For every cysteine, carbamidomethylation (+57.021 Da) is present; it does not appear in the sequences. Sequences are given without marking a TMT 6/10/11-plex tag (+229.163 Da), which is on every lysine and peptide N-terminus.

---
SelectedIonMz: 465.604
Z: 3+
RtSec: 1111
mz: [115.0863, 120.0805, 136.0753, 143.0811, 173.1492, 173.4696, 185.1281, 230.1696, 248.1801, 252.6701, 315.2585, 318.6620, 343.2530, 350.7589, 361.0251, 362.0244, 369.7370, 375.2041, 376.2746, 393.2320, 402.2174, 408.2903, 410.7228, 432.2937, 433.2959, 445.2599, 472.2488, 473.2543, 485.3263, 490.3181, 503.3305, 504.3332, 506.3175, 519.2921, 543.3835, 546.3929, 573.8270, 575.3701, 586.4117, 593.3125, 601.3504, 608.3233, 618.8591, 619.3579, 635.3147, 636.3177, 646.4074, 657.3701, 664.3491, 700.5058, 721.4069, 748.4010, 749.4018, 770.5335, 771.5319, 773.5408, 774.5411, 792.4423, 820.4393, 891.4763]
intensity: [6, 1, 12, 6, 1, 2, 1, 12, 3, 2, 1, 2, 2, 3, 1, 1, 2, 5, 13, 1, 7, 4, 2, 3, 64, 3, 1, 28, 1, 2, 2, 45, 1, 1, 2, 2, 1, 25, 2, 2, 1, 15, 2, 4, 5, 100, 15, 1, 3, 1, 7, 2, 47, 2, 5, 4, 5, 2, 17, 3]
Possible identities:
- GDAYLAAAGK (99%)
Modifications: only the fixed ones | Elemental formula: C57[13C]8H105N13[15N]2O18 | Theoretical neutral mass: 1393.7971 Da | Share of listed intensity explained: 83% | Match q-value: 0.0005 | Protein: 2-nitropropane dioxygenase-like protein (CTHT_0038630, G0S8M6) | Species: Chaetomium thermophilum | Neutral mass: 1393.790 Da | Residues the ladder does not order: G1-D2
Fragment annotation:
* 115.0863 = internal AA-CO
* 136.0753 = immonium Y
* 143.0811 = internal AA
* 185.1281 = internal LA
* 230.1696 = cleaved tag
* 252.6701 = y3++
* 376.2746 = y1+
* 402.2174 = b2+
* 433.2959 = y2+
* 445.2599 = a3+
* 473.2543 = b3+
* 504.3332 = y3+
* 575.3701 = y4+
* 608.3233 = a4+
* 636.3177 = b4+
* 646.4074 = y5+
* 721.4069 = a5+
* 749.4018 = b5+
* 792.4423 = a6+
* 820.4393 = b6+
* 891.4763 = b7+

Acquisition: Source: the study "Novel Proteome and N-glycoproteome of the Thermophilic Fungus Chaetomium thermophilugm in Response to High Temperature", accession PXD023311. The material is from Thermochaetoides thermophila. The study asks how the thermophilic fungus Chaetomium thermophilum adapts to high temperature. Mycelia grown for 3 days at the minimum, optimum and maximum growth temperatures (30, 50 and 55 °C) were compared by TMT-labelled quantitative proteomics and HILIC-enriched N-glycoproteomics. Conditions of this sample: strain: CGMCC 3.17990; material: mycelium; medium: CCM medium; time: 3 days growth; temperature: 30, 50 and 55 °C mixed in one TMT set; fraction: 5. The protease here was trypsin. How were the spectra acquired? On Q Exactive Plus, using HCD.